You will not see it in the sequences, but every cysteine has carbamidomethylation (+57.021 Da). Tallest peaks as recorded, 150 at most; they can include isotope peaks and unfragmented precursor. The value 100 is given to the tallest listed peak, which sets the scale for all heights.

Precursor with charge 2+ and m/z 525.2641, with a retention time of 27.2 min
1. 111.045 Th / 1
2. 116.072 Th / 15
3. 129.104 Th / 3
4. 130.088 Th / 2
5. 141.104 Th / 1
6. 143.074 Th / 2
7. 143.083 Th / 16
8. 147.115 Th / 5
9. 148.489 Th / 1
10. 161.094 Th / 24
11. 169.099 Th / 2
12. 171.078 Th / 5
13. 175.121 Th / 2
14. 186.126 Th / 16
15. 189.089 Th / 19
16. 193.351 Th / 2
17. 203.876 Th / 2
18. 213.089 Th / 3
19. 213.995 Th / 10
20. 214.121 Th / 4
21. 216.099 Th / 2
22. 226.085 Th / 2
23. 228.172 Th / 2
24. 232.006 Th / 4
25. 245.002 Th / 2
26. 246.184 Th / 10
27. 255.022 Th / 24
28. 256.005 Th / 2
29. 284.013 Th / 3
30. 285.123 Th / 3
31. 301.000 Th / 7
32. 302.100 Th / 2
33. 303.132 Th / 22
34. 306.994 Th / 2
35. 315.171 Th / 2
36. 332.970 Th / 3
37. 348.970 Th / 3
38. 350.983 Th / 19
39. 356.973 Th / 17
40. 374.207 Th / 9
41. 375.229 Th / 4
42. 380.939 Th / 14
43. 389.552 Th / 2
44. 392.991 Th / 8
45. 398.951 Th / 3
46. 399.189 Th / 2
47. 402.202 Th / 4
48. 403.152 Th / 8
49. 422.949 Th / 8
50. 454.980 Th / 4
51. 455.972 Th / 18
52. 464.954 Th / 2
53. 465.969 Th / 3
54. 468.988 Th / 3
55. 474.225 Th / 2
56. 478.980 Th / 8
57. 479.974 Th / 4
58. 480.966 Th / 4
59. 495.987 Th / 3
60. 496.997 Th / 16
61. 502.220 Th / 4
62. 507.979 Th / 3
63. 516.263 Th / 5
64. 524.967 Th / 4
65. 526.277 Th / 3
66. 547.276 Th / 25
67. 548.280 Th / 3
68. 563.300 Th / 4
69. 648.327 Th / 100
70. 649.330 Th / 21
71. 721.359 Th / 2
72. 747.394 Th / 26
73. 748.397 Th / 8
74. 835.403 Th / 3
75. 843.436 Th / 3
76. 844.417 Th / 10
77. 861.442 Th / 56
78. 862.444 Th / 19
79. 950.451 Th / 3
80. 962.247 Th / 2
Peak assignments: 147.115 y1 +K, 246.184 y2 +V, 375.229 y3 +Q(+0.98), 547.276 y5 +GD, 648.327 y6 +T, 747.394 y7 +V, 374.207 y7^2, 861.442 y8 +N, 189.089 b2 +ST, 303.132 b3 +N, 402.202 b4 +V, 129.104 y1-H2O, 130.088 y1-NH3, 228.172 y2-H2O, 843.436 y8-H2O, 844.417 y8-NH3, 171.078 b2-H2O, 285.123 b3-H2O, 161.094 a2, 516.263 precursor-H2O^2, 186.126 internal-NV-CO, 214.121 internal-NV, 216.099 internal-TN, 302.100 internal-GDQ(+0.98), 315.171 internal-TNV, 403.152 internal-TGDQ(+0.98), 548.280 y5 13C, 649.330 y6 13C, 748.397 y7 13C, 862.444 y8 13C
Candidates, best first:
- STNVTGDQ(+0.98)VK: 0.99
Elemental formula: C42H72N12O19
Monoisotopic mass: 1048.5037 Da
Intensity explained: 60%
Protein's organism: Homo sapiens
Neutral mass: 1048.514 Da
Residues whose order the peaks leave open: S1-T2, G6-D7

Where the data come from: Source species: Homo sapiens. Fragmentation used: HCD.